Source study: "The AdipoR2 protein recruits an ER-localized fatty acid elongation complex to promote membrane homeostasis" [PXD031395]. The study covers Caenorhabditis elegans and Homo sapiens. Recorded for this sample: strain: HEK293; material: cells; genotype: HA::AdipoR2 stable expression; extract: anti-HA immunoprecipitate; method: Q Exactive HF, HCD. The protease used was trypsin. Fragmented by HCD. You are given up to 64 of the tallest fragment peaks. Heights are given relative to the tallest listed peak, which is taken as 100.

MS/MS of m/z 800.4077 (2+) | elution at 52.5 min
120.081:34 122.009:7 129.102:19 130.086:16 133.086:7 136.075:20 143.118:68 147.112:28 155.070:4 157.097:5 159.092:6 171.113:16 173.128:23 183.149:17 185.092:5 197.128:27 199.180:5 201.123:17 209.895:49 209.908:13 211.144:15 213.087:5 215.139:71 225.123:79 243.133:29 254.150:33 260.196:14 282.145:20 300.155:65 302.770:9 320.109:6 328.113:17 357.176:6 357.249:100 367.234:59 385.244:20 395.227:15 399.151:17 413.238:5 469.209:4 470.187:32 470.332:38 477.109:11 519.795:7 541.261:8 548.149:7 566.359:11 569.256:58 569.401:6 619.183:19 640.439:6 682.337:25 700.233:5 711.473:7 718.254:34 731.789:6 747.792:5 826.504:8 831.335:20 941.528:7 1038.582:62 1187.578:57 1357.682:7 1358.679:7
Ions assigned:
147.112	y1 +K
260.196	y2 +I
357.249	y3 +P
470.332	y4 +I
569.401	y5 +V
640.439	y6 +A
711.473	y7 +A
826.504	y8 +D
941.528	y9 +D
1038.582	y10 +P
519.795	y10^2
1187.578	y11 +C(mmts)
1357.682	y13 +GI
243.133	b2 +EL
300.155	b3 +G
413.238	b4 +I
129.102	y1-H2O
130.086	y1-NH3
225.123	b2-H2O
282.145	b3-H2O
395.227	b4-H2O
215.139	a2
385.244	a4
143.118	internal LG-CO
171.113	internal LG
183.149	internal IP-CO
185.092	internal PD-CO
211.144	internal IP
213.087	internal PD
320.109	internal GIC(mmts)
328.113	internal PDD
357.176	internal DAAV
399.151	internal PDDA
470.187	internal PDDAA
477.109	internal C(mmts)PDD
569.256	internal PDDAAV
1358.679	y13 isotope
Proposed peptide: ELGIC(mmts)PDDAAVIPIK [99%]
Elemental formula: C70H118N16O22S2 | Theoretical neutral mass: 1598.8048 Da | Mass error: -2.5 ppm | Backbone bonds with an ion: 13 of 14 | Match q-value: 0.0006 | From protein: Prolactin-inducible protein (PIP, P12273) | Protein positions: 119-133 | Taxon: Homo sapiens | Order not fixed by the main ion series: E1-L2